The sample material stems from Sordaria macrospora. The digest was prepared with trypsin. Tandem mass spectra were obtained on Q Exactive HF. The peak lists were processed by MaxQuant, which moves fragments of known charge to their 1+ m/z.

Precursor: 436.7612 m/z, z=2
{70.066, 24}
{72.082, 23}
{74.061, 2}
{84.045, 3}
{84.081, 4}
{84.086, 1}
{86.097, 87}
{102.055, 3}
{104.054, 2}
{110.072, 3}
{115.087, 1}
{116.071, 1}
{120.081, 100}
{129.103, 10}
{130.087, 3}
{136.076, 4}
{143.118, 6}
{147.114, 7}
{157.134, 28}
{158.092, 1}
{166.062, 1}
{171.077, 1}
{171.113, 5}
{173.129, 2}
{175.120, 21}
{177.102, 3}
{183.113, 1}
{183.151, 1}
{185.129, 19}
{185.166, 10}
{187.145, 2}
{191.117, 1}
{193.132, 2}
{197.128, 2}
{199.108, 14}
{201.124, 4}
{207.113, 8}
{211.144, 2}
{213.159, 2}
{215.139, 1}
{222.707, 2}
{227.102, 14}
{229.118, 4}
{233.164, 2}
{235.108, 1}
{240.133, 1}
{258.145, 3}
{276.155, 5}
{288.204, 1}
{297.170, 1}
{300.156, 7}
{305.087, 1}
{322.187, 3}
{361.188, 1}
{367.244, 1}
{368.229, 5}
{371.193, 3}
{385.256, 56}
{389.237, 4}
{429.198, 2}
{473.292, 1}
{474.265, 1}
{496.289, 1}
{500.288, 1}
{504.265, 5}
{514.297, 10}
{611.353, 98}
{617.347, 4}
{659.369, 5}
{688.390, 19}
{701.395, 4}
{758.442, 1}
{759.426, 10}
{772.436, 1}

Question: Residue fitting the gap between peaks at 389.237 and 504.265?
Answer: Between the peaks lies a gap of 115.028, matching aspartate (D), for which the residue mass is 115.027.

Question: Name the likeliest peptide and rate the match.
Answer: LAALDLEK
How sure: 0.99

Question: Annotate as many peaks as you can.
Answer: 147.114 y1; 276.155 y2; 389.237 y3; 504.265 y4; 617.347 y5; 688.390 y6; 759.426 y7; 185.129 b2; 129.103 y1-H2O; 130.087 y1-NH3; 258.145 y2-H2O; 157.134 a2; 300.156 int(ALD); 371.193 int(AALD); 84.045 immonium E-H2O; 84.081 immonium K-NH3; 86.097 immonium L/I; 102.055 immonium E